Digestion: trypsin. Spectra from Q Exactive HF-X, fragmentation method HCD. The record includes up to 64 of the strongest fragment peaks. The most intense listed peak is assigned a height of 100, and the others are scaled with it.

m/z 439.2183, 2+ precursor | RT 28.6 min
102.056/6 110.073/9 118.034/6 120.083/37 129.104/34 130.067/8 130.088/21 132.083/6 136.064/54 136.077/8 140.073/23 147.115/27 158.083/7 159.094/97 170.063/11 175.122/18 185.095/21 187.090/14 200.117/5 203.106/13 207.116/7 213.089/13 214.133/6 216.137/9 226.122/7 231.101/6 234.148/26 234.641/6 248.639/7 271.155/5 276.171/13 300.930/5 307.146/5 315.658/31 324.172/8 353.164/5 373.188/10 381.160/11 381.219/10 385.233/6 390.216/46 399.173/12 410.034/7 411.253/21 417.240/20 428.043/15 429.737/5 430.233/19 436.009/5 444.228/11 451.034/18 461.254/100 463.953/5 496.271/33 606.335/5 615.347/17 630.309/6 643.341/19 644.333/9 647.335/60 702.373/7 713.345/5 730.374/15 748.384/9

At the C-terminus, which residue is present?
R, arginine.

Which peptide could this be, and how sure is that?
1. ETWANTR | near certain

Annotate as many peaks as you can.
| m/z | ion |
|---|---|
| 102.056 | a1 |
| 159.094 | immonium W |
| 175.122 | y1 |
| 203.106 | a2 |
| 213.089 | b2-18 |
| 231.101 | b2 |
| 276.171 | y2 |
| 315.658 | y5-17(2+) |
| 324.172 | y5(2+) |
| 373.188 | y3-17 |
| 390.216 | y3 |
| 399.173 | b3-18 |
| 444.228 | y4-17 |
| 461.254 | y4 |
| 630.309 | y5-17 |
| 647.335 | y5 |
| 730.374 | y6-18 |
| 748.384 | y6 |

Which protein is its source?
Uncharacterized protein (BTBSAS_40134, A0A2X0Q7Q7, Brochothrix thermosphacta), residues 103 to 109; the same sequence is also encoded elsewhere (other genes: 1).

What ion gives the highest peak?
m/z 461.254 corresponds to y4, i.e. the last 4 residues (ANTR), charge 1+.

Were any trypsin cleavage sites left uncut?
No missed sites.

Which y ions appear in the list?
y1, y2, y3, y4, y5 and y6.